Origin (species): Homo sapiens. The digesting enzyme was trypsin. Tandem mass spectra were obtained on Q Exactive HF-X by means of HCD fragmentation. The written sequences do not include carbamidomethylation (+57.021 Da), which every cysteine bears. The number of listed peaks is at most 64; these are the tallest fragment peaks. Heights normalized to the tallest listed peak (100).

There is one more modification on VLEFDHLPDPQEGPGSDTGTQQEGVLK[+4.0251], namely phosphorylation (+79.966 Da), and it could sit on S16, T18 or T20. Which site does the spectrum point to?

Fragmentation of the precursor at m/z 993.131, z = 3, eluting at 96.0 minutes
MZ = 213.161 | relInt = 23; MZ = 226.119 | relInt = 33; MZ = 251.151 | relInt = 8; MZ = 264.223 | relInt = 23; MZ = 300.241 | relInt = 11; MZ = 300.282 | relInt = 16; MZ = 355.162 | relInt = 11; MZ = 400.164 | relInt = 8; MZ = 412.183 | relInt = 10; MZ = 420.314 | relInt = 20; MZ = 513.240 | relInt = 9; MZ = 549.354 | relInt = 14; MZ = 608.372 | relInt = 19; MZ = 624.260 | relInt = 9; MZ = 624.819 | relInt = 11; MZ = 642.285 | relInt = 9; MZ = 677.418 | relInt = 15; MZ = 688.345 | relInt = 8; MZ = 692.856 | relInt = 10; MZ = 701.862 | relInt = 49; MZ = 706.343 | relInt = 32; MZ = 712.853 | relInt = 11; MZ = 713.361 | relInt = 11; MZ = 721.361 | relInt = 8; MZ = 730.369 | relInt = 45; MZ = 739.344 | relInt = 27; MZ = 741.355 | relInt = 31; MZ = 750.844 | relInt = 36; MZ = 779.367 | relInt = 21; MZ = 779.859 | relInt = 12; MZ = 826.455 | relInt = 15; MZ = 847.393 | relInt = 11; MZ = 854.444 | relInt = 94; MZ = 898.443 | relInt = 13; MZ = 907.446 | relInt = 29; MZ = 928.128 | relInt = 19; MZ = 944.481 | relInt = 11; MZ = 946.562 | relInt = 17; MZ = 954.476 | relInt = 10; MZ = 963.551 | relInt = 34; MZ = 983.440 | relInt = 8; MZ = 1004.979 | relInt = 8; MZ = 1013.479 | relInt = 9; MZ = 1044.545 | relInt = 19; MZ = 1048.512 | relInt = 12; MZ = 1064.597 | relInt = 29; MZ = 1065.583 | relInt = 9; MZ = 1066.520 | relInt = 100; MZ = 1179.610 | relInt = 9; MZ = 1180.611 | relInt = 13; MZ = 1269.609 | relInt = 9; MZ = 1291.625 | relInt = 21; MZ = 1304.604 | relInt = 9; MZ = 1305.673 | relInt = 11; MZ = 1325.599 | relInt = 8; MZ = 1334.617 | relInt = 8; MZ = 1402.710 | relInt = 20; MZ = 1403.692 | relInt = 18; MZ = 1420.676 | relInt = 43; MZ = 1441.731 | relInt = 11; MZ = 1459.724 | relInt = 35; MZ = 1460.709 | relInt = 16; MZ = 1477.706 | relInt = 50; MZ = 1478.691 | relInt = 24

It is on S16, making the peptide VLEFDHLPDPQEGPGS[+79.9663]DTGTQQEGVLK[+4.0251]. On the basis of y10+ at 1064.597 and y11+ at 1179.610, the site that fits is S16, not T18. ion(s): y9+ at 963.551, y10+ at 1064.597 and y11+ at 1179.610 | fits: S16 | does not fit: T20.

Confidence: 0.98
Labelled peaks: y2+ (264.223); y4+ (420.314); y5+ (549.354); y6+ (677.418); y9+ (963.551); y10+ (1064.597); y11+ (1179.610); y14++ (750.844); y15++ (779.367); b2+ (213.161); b6+ (741.355); b7+ (854.444); b9+ (1066.520); b11+ (1291.625); b12+ (1420.676); b13+ (1477.706); b13++ (739.344); y12-H3PO4++ (624.819); y13-H3PO4+ (1305.673); y14-H3PO4+ (1402.710); y14-H3PO4++ (701.862); y15-H3PO4+ (1459.724); y15-H3PO4++ (730.369); y18-H3PO4++ (907.446); y20-H3PO4++ (1013.479); y24-H3PO4++ (1269.609); b9-H2O+ (1048.512); a6+ (713.361); internal PQ (226.119); internal HL (251.151); internal PQE (355.162); internal FDH (400.164); internal PQEG (412.183); internal PDPQEG (624.260); y11+ iso1 (1180.611)